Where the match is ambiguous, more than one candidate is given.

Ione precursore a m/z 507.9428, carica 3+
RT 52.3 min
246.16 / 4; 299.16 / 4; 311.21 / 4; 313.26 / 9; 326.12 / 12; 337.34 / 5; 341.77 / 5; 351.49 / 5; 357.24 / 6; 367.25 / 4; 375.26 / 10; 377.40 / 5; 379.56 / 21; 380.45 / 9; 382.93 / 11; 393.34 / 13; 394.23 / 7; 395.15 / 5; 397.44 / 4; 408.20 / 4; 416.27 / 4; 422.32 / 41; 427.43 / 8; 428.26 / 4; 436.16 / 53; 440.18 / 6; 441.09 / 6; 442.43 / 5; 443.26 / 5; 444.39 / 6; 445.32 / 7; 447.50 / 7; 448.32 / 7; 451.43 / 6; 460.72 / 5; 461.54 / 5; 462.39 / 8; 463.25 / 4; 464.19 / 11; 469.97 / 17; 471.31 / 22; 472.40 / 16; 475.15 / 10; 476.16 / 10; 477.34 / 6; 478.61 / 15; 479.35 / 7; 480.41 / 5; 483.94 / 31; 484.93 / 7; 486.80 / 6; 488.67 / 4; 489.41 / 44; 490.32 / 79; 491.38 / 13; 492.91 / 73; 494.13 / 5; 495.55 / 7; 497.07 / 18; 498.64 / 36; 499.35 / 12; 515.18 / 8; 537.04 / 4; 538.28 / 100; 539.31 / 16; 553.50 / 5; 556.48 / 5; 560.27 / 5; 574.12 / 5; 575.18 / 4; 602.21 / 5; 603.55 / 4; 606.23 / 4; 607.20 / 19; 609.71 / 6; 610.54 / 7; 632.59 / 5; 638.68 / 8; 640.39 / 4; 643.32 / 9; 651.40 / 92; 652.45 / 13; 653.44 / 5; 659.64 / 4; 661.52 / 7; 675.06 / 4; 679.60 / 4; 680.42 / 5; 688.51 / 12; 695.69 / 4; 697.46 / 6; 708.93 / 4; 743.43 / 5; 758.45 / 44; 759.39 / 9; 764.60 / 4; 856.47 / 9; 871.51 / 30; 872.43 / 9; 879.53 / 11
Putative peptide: KLDASQDLLYEVK
ID confidence: very strong, 99%
Lower-ranked matches: none in contention
PTMs: none
Elemental formula: C68H112N16O23
Calculated mass: 1520.8086 Da
Precursor error: -1.3 ppm
Intensity explained: 42%
Cleavages seen: 6 of 12
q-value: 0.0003
Residues the ladder does not order: K1-Q6, V12-K13
Ion assignments: 246.16 (y2), 313.26 (b6-H2O++), 375.26 (y3), 382.93 (y6++), 436.16 (b8++), 483.94 (b9-H2O++), 492.91 (b9++), 538.28 (y4), 539.31 (y4 isotope), 643.32 (b6), 651.40 (y5), 652.45 (y5 isotope), 688.51 (b12++ or y12-H2O++), 758.45 (b7), 759.39 (b7 isotope), 764.60 (y6), 871.51 (b8), 872.43 (b8 isotope), 879.53 (y7)

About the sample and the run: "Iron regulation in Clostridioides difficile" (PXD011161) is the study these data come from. The sample analysed here came from Clostridioides difficile 050-P50-2011. Cells lysed by sonication in urea/thiourea/CHAPS buffer, acetone precipitation, SDS-PAGE with lanes cut into 10 slices, in-gel trypsin digestion; nanoLC (self-packed C18, 80 min acetic acid/acetonitrile gradient) on an Orbitrap Elite. Conditions of this sample: material: cells (cytoplasmic proteome); genotype: wild type; treatment: low iron; dose: 0.2 µM iron; time: exponential growth phase; medium: Clostridium difficile minimal medium (CDMM). Proteolytic enzyme: trypsin. Spectra were recorded on LTQ Orbitrap Elite using CID fragmentation. Fragments were measured at unit resolution, so match them within 0.5 m/z.